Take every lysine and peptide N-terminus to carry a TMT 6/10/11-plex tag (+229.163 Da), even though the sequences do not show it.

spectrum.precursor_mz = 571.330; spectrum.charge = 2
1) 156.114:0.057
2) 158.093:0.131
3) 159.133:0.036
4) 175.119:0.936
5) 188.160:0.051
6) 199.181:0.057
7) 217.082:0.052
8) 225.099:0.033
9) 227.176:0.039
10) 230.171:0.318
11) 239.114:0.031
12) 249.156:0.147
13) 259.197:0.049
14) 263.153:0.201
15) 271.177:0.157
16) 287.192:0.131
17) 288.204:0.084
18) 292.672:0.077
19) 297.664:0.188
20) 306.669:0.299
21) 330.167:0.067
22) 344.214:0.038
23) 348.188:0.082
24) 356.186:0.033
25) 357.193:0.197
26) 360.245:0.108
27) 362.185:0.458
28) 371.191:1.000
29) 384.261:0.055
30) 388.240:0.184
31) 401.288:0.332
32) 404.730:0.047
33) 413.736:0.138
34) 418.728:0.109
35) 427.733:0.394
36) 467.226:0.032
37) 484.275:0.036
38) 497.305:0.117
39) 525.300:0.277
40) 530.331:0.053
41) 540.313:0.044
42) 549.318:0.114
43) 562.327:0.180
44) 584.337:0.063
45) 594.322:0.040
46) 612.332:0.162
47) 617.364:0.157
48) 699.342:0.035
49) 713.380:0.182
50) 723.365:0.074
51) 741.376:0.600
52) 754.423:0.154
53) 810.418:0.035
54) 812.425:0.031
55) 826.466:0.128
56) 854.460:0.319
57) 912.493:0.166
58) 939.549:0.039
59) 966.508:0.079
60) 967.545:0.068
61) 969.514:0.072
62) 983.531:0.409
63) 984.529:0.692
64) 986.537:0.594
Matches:
1) GTHSELLR, probability 99%
PTMs: only the fixed ones | Chemical formula: C46[13C]4H85N14[15N]O15 | Share of listed intensity explained: 70% | Cleavages seen: 7 of 7 | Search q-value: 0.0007 | Order not fixed by the main ion series: none
Assigned peaks: 175.119 is y1 | 288.204 is y2 | 401.288 is y3 | 530.331 is y4 | 617.364 is y5 | 754.423 is y6 | 287.192 is b1 | 388.240 is b2 | 525.300 is b3 | 612.332 is b4 | 306.669 is b4^2+ | 741.376 is b5 | 371.191 is b5^2+ | 854.460 is b6 | 427.733 is b6^2+ | 967.545 is b7 | 484.275 is b7^2+ | 158.093 is y1-NH3 | 271.177 is y2-NH3 | 384.261 is y3-NH3 | 594.322 is b4-H2O | 297.664 is b4-H2O^2+ | 723.365 is b5-H2O | 362.185 is b5-H2O^2+ | 418.728 is b6-H2O^2+ | 259.197 is a1 | 360.245 is a2 | 497.305 is a3 | 584.337 is a4 | 713.380 is a5 | 826.466 is a6 | 939.549 is a7 | 562.327 is p-H2O^2+ | 199.181 is internal LL-CO | 217.082 is internal SE | 225.099 is internal HS | 227.176 is internal LL | 239.114 is internal TH | 330.167 is internal SEL | 467.226 is internal HSEL | 230.171 is tag ion

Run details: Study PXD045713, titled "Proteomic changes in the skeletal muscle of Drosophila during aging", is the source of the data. The sample was taken from Drosophila melanogaster. enzyme=trypsin. Precursors were fragmented using HCD; instrument: Orbitrap Fusion.